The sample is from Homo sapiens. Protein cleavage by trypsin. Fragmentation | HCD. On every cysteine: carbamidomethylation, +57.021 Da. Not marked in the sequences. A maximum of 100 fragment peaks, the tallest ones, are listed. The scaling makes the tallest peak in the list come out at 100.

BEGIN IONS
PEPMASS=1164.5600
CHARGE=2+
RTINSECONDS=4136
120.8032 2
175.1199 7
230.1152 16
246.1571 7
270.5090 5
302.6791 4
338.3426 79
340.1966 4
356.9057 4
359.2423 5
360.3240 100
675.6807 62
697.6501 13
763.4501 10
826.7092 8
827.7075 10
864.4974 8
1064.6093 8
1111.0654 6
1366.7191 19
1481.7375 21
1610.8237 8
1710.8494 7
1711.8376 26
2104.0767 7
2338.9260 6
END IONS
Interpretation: TQNSWTQDGMNSLTYQLLAR isolated at M+1 - 85%
Chemical formula: C99H155N29O34S
Explained intensity: 24%
Protein: Beta-1,4-galactosyltransferase 3 (B4GALT3, O60512)
Location: 310-329
Taxon: Homo sapiens
Precursor neutral mass: 2327.105 Da (M+1 peak)
Order not shown by the fragments: T1-Q2, N3-W5, T6-Q7, G9-N11, S12-L13, Y15-L17
Fragment ions:
mz,ion
175.12,y1
246.16,y2
359.24,y3
763.45,y6
864.50,y7
1064.61,y9
1366.72,y12
1481.74,y13
1710.85,y15
230.12,b2